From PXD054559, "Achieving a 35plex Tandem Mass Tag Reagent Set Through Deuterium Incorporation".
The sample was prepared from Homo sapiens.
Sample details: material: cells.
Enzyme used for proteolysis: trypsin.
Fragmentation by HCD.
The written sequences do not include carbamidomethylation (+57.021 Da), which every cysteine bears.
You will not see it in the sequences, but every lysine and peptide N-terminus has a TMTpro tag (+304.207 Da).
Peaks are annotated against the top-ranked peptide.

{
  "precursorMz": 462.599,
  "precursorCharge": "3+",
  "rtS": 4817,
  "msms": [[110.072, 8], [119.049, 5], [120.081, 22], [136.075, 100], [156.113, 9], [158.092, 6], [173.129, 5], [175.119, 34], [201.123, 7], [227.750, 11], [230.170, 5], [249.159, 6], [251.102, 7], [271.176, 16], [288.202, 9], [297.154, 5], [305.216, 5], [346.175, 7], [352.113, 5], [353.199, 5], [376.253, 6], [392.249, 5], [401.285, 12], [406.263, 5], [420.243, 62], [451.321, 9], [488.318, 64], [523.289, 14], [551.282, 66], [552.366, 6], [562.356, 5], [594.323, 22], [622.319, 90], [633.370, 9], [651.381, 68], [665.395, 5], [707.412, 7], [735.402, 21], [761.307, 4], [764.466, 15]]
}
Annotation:
- y1 +R, 175.119
- y2 +L, 288.202
- y3 +L, 401.285
- y4 +S, 488.318
- y5 +Y, 651.381
- y6 +L, 764.466
- b1 +D, 420.243
- b2 +M, 551.282
- b3 +A, 622.319
- b4 +L, 735.402
- y1-NH3, 158.092
- y2-NH3, 271.176
- y5-H2O, 633.370
- a1, 392.249
- a2, 523.289
- a3, 594.323
- a4, 707.412
- int SL-CO, 173.129
- int SL, 201.123
- int YS, 251.102
- imm(Y), 136.075
- cleaved tag, 305.216
Call: DMALYSLLR (almost certain)
Modified residues: only the fixed ones
Calculated mass: 1384.7709 Da
Share of listed intensity explained: 84%
Measured neutral mass: 1384.775 Da
Stretches of unproven order: none